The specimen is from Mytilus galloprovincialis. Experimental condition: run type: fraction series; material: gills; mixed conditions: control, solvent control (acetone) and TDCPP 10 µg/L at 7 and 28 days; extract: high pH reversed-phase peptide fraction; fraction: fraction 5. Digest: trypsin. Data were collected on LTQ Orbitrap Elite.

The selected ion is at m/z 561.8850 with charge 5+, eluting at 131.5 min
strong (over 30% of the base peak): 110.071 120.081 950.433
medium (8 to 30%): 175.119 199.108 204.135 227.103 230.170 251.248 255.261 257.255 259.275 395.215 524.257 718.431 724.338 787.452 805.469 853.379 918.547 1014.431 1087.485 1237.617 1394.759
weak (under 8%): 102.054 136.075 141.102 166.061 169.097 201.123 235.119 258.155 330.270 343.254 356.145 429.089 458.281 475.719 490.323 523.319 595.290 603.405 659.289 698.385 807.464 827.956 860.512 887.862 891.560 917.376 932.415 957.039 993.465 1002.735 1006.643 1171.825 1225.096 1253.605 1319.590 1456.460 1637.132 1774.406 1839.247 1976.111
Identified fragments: imm H at 110.071 | y8-CH4SO at 950.433 | imm F at 120.081 | cleaved tag at 230.170 | y6-CH4SO at 724.338 | y7-CH4SO at 853.379 | b8 at 1394.759 | y8 at 1014.431 | y3-CH4SO at 395.215 | y4-CH4SO at 524.257 | y1 at 175.119 | y9-CH4SO at 1087.485 | internal-PEE at 356.145 | b2 at 458.281 | y5-CH4SO at 595.290 | b5++ at 523.319 | y2-CH4SO at 258.155 | imm E at 102.054 | y7 at 917.376 | b1 at 343.254 | y5 at 659.289 | b10++ at 827.956
Best match: (+229.16)-LDK(+229.16)TEFSDFLHPEEAEHM(+15.99)R
Confidence: confident
Modified residues: a TMT 6/10/11-plex tag on the N-terminus, a TMT 6/10/11-plex tag on K3 and oxidation on M18
Molecular formula: C118[13C]8H191N29[15N]2O39S
Error: +1.5 ppm
Cleavages seen: 9 of 18
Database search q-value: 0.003
Protein: Reticulocalbin-3 (MGAL_10B092212B, A0A8B6GTW9)
Residues: 203-221